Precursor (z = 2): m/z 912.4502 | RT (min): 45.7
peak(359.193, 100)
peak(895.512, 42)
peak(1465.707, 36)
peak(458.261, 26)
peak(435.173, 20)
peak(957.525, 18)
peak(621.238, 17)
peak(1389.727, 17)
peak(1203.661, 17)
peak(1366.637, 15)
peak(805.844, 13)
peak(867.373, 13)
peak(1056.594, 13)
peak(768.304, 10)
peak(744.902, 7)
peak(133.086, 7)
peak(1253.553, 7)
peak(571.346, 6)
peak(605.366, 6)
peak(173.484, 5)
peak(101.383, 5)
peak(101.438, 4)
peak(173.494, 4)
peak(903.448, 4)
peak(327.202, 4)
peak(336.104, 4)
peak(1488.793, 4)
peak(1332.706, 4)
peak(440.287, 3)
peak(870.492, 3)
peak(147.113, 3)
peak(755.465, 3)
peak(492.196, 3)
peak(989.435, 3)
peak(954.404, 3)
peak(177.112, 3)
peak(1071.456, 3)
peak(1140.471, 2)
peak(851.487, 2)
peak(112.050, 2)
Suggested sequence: C[Cysteinyl]LVGEFVSDALLVPDK
How sure: 85%
Calculated monoisotopic mass: 1822.8845 Da | Precursor error: +0.7 ppm | Bonds covered: 13 of 15 | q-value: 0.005 | Protein match: Amyloid-beta precursor protein (APP, P05067) | Position in protein: 117-132 | Taxon: Homo sapiens | Neutral mass: 1822.886 Da
Assigned peaks: 147.11 y1 | 359.19 y3 | 458.26 y4 | 571.35 y5 | 755.47 y7 | 870.49 y8 | 957.53 y9 | 1056.59 y10 | 1203.66 y11 | 1332.71 y12 | 1389.73 y13 | 1488.79 y14 | 744.90 y14^2+ | 336.10 b2 | 435.17 b3 | 492.20 b4 | 621.24 b5 | 768.30 b6 | 867.37 b7 | 954.40 b8 | 1140.47 b10 | 1253.55 b11 | 1366.64 b12 | 1465.71 b13 | 903.45 p-18^2+

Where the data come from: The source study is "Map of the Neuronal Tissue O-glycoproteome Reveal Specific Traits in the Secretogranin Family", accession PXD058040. Biological source: Homo sapiens. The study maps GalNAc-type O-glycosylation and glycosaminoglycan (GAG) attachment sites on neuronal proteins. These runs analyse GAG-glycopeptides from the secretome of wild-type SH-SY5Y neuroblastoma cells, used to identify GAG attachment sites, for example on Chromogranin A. Serum-free conditioned medium was reduced, alkylated and trypsin-digested. GAG-glycopeptides were enriched by SAX, desalted, and depolymerised with chondroitinase ABC and/or heparinase II/III. Samples were run by nanoLC C18 on an Orbitrap Fusion in positive mode with stepped-energy HCD (20–40%). Sample conditions: strain: SH-SY5Y; material: conditioned culture medium (secretome); genotype: wild type; medium: serum-free RPMI. The digesting enzyme was trypsin. Measured on Orbitrap Fusion (HCD).